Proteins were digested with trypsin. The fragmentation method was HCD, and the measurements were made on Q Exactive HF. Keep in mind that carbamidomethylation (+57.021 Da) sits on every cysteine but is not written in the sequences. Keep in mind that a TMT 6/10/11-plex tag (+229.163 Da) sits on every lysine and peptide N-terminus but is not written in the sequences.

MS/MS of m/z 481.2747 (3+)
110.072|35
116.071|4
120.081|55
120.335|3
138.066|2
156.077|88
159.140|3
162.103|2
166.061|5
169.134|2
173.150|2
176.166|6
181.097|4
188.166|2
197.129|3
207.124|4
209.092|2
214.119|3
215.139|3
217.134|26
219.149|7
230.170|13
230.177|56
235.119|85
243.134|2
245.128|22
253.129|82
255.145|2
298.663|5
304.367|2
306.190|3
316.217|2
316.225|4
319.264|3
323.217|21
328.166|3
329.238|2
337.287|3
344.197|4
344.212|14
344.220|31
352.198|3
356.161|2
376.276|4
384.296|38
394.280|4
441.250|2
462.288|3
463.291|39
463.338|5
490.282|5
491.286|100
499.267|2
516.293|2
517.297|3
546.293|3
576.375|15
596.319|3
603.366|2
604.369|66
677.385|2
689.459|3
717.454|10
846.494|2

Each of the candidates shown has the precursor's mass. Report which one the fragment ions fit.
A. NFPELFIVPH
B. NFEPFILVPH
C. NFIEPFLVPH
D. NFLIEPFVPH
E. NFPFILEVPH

It's D: NFLIEPFVPH.

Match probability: 0.99
Assigned peaks: 156.077: y1, 253.129: y2, 352.198: y3, 499.267: y4, 596.319: y5, 298.663: y5 2+, 344.212: b1, 491.286: b2, 604.369: b3, 717.454: b4, 846.494: b5, 138.066: y1-H2O, 235.119: y2-H2O, 316.217: a1, 463.291: a2, 576.375: a3, 689.459: a4, 169.134: VP-CO internal, 197.129: VP internal, 215.139: IE-CO internal, 217.134: PF-CO internal, 243.134: IE internal, 245.128: PF internal, 344.197: PFV internal, 441.250: PFVP internal, 110.072: imm(H), 120.081: imm(F), 230.170: tag ion